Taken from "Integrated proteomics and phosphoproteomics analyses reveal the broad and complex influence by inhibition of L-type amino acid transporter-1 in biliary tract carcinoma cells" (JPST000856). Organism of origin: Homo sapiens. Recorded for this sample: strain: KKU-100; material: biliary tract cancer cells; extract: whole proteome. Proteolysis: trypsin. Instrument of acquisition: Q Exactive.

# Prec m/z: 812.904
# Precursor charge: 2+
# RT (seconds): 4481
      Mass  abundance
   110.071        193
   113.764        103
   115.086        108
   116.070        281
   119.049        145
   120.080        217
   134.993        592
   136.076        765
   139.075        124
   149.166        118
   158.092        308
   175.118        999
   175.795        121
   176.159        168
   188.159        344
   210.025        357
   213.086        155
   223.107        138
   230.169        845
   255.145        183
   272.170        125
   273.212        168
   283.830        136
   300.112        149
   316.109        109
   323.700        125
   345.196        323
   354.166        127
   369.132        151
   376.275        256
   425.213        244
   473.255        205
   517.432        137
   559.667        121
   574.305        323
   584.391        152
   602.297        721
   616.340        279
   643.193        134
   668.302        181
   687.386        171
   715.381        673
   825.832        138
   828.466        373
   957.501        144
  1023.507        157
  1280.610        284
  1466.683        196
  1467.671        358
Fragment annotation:
175.118,y1
425.213,y3
668.302,y5
1023.507,y8
1280.610,y10
345.196,b1
473.255,b2
602.297,b3
715.381,b4
828.466,b5
957.501,b6
158.092,y1-NH3
574.305,a3
687.386,a4
136.076,imm. Y
230.169,cleaved tag
Sequence: (tmt)-DQELIENESYR
Assignment confidence: 99%
Modified residues: a TMT 6/10/11-plex tag on the N-terminus | Elemental formula: C66[13C]4H110N17[15N]O26 | Explained intensity: 52% | Cleavages seen: 8 of 10 | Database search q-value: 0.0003 | Protein match: Serine-rich coiled-coil domain-containing protein 2 (CCSER2, Q9H7U1) | Precursor neutral mass: 1623.793 Da | Stretches of unproven order: N7-E8, S9-Y10